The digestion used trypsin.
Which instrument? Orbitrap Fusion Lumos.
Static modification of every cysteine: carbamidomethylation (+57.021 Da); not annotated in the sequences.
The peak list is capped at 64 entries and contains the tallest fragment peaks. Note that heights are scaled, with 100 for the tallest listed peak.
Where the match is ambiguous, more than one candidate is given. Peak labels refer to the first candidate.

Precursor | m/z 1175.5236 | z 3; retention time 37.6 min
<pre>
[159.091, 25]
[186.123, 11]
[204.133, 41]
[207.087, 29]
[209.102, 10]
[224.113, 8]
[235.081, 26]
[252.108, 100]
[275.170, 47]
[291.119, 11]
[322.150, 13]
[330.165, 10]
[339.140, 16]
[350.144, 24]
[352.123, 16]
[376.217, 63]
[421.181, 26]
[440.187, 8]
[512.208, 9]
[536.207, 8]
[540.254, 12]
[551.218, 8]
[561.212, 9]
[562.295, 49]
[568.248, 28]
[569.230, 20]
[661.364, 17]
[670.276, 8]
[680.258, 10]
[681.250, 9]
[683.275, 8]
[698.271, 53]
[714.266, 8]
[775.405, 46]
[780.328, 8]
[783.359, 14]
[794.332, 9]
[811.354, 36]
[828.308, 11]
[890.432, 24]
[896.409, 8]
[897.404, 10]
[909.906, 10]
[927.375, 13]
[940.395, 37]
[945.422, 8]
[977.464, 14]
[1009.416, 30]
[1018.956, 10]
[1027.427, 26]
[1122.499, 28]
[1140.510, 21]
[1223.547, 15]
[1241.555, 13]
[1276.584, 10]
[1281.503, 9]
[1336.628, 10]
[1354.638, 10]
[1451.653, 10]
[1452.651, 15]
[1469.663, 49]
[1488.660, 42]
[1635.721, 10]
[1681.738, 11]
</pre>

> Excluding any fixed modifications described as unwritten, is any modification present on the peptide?
Yes, this peptide carries deamidation on N25.

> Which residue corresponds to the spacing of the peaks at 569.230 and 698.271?
The spacing comes out at 129.041. That corresponds to glutamate (E), residue mass 129.043.

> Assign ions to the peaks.
204.133 y2+; 275.170 y3+; 376.217 y4+; 562.295 y5+; 661.364 y6+; 775.405 y7+; 890.432 y8+; 977.464 y9+; 1276.584 y12+; 1488.660 y14+; 1635.721 y15+; 252.108 b2+; 339.140 b3+; 440.187 b4+; 569.230 b5+; 698.271 b6+; 811.354 b7+; 940.395 b8+; 1027.427 b9+; 1140.510 b10+; 1241.555 b11+; 1354.638 b12+; 1469.663 b13+; 1681.738 b15+; 909.906 b16++; 945.422 b17++; 1018.956 b18++; 186.123 y2-H2O+; 235.081 b2-NH3+; 551.218 b5-H2O+; 680.258 b6-H2O+; 681.250 b6-NH3+; 794.332 b7-NH3+; 1009.416 b9-H2O+; 1122.499 b10-H2O+; 1223.547 b11-H2O+; 1336.628 b12-H2O+; 1451.653 b13-H2O+; 1452.651 b13-NH3+; 224.113 a2+; 670.276 a6+; 783.359 a7+; 209.102 int(HA); 330.165 int(IES); 350.144 int(PDH); 421.181 int(PDHA); 512.208 int(PDNNA); 568.248 int(PDHAF); 159.091 imm W

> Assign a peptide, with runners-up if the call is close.
HNSTEEIESITLDPDHAFPDNNASN[Deamidated]NVWTAGK
Reliability: 0.95